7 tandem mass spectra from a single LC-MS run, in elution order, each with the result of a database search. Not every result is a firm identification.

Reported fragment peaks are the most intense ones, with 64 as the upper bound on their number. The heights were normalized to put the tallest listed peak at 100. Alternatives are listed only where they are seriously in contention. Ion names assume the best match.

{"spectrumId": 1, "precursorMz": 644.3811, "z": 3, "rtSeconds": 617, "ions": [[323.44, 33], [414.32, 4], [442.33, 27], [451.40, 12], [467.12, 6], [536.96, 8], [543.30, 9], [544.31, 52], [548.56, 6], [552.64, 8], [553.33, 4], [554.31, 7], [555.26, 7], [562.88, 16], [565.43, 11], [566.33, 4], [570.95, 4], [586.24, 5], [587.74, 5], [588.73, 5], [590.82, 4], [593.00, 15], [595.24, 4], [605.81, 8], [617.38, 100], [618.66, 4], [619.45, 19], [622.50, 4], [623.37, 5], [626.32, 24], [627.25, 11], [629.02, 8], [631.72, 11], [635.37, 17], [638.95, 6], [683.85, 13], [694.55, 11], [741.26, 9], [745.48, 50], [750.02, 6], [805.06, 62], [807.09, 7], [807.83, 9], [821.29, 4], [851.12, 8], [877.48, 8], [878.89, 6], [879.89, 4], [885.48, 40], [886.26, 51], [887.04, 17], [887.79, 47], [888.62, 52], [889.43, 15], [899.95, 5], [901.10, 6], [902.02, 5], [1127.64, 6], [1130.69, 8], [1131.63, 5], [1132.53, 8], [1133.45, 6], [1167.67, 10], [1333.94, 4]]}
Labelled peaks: nothing assigned
Candidates: none found

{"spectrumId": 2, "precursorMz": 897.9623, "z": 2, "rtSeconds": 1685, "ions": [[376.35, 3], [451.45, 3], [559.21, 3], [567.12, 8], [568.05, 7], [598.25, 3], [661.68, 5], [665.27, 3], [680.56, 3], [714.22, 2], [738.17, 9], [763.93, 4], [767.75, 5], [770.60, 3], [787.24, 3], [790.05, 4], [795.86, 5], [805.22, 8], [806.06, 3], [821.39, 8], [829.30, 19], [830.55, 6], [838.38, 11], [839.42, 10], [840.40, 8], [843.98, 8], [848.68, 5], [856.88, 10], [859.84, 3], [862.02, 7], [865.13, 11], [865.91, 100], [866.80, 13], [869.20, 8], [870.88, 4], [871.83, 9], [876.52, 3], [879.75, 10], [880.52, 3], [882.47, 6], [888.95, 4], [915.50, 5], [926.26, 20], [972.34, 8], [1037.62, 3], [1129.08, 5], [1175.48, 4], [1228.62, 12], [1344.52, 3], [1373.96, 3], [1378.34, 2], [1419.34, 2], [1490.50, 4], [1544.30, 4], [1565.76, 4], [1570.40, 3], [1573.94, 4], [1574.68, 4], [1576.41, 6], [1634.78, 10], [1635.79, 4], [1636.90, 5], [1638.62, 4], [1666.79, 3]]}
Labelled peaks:
* 567.12 = b2
* 598.25 = y2
* 829.30 = y5
* 869.20 = b5
* 888.95 = prec-H2O²⁺
* 926.26 = y6
* 1228.62 = y9
* 1344.52 = b10
Candidates:
#1 [+304.2071]-M[+15.9949]DSSQPSGSFK[+304.2071] (90%)

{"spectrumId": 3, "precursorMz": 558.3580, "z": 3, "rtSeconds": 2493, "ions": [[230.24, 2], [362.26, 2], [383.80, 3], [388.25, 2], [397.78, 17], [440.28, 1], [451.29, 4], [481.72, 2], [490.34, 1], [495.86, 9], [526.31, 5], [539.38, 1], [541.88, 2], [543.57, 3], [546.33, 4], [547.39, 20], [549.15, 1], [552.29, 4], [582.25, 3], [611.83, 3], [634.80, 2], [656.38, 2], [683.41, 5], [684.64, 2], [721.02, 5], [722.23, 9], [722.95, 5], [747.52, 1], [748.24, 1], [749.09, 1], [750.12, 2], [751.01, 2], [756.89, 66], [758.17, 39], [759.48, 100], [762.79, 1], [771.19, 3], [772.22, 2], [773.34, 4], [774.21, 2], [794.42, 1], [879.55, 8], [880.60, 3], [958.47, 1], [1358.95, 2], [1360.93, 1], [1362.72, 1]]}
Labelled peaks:
* 397.78 = b2²⁺
* 451.29 = y1
* 495.86 = b4²⁺
* 546.33 = b5²⁺
* 582.25 = y2
* 611.83 = b6²⁺
* 656.38 = y6²⁺
* 683.41 = y3
* 879.55 = y5
* 880.60 = y5 13C
Candidates:
#1 [+304.2071]-GK[+304.2071]PVTMK[+304.2071] (90%)

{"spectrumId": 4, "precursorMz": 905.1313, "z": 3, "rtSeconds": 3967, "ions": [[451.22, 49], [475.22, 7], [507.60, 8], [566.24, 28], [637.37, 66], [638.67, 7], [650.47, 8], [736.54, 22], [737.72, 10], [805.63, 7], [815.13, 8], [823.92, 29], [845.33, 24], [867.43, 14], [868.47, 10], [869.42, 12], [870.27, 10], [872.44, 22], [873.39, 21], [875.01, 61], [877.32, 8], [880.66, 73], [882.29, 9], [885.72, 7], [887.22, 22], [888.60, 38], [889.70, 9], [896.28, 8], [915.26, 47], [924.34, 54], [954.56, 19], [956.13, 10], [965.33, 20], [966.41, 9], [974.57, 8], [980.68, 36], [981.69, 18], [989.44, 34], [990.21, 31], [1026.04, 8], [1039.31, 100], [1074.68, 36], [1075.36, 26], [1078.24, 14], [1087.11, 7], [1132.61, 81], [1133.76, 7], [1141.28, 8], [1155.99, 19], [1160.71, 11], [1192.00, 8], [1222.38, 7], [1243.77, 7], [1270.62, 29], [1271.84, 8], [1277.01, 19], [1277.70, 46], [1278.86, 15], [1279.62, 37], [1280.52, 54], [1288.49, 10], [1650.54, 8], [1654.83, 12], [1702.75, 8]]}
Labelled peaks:
* 451.22 = y1
* 566.24 = y2
* 637.37 = y3
* 736.54 = y4
* 737.72 = y4 13C
* 815.13 = b11-H2O²⁺
* 823.92 = b11²⁺
* 867.43 = y5
* 880.66 = b12²⁺
* 924.34 = b13²⁺
* 954.56 = y6
* 980.68 = b14-H2O²⁺
* 989.44 = b14²⁺
* 1039.31 = b15²⁺
* 1074.68 = b16²⁺
* 1087.11 = y16²⁺
* 1155.99 = y17²⁺
* 1270.62 = b8
Candidates:
#1 [+304.2071]-VHTVRDEEC[+57.0215]SELSMVADK[+304.2071] (99%)

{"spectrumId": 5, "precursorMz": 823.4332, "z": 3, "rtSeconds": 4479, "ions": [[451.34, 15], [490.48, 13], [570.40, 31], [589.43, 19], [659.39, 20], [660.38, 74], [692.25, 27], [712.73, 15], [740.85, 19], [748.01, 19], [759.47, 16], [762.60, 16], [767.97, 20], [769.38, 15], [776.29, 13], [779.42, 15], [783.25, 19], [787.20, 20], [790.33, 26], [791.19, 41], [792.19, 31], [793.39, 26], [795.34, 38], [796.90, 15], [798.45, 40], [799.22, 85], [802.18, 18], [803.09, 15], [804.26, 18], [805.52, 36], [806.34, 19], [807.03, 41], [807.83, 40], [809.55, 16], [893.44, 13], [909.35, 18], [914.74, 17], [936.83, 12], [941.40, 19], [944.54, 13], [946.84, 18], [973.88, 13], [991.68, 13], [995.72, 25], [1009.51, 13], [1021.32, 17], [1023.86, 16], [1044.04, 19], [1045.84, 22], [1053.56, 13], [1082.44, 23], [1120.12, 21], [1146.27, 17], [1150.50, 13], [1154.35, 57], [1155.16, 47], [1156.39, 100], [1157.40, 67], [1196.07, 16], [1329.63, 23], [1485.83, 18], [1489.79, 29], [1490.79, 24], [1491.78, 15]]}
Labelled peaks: nothing assigned
Candidates: unassigned

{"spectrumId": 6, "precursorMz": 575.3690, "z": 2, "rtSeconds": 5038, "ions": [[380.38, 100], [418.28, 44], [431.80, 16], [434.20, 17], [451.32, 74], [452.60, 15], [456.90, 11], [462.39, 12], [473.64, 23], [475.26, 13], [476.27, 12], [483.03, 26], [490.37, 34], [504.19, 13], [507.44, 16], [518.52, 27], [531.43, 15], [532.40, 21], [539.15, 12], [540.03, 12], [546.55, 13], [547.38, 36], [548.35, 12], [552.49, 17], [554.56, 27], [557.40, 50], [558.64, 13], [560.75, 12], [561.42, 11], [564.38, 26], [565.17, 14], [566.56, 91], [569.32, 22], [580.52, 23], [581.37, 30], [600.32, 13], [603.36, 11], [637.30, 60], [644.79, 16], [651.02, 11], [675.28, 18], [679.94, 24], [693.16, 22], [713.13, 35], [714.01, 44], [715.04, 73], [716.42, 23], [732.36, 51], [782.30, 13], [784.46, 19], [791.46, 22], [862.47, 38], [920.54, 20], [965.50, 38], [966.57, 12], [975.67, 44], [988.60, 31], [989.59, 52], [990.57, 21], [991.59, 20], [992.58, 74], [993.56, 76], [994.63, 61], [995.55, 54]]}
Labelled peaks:
* 418.28 = b1
* 566.56 = prec-H2O²⁺
* 569.32 = y5
* 581.37 = b2
* 732.36 = y6
* 791.46 = b4
* 862.47 = b5
* 975.67 = b6
Candidates:
#1 [+304.2071]-LYPIAIR (95%)

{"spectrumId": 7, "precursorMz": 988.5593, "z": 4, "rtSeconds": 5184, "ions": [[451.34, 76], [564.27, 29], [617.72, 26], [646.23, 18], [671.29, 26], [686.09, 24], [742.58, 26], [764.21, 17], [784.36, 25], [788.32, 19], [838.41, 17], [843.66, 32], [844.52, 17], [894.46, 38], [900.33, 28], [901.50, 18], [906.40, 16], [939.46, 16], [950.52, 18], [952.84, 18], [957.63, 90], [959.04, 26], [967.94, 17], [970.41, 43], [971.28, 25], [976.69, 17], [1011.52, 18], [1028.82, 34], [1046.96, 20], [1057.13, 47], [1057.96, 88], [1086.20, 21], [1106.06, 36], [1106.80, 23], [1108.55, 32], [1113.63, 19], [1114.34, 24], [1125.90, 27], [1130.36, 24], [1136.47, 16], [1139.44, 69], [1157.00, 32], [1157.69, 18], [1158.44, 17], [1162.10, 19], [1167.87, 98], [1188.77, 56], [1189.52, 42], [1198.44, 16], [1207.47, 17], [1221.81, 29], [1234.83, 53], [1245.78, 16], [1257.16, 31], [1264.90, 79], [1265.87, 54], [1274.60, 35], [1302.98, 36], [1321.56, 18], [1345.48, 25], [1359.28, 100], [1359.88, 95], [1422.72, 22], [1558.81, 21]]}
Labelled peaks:
* 451.34 = y1
* 564.27 = y2
* 957.63 = b6
* 1011.52 = y16²⁺
* 1046.96 = b15²⁺
* 1125.90 = y18²⁺
* 1130.36 = b17-H2O²⁺
* 1139.44 = b17²⁺
* 1188.77 = b18²⁺
* 1189.52 = y19²⁺
* 1234.83 = y8
* 1245.78 = b19²⁺
* 1274.60 = b20²⁺
* 1302.98 = b21²⁺
* 1359.28 = b22²⁺
* 1558.81 = y12-NH3
Candidates:
#1 [+304.2071]-ILAELLPQYLDQDLYAIVNGGIPETTELLK[+304.2071] (90%)

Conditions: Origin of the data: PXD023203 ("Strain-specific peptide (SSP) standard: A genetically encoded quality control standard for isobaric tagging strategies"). Organism: Mus musculus. Conditions of this sample: material: liver; mixed channels: liver from 8 mouse strains (129S1/SvImJ, A/J, C57BL/6J, CAST/EiJ, NOD/ShiLtJ, NZO/HlLtJ, PWK/PhJ, WSB/EiJ). The digesting enzyme was trypsin. The fragmentation method was CID, and the measurements were made on Orbitrap Eclipse. Low-resolution MS/MS; allow 0.5 m/z on fragment masses.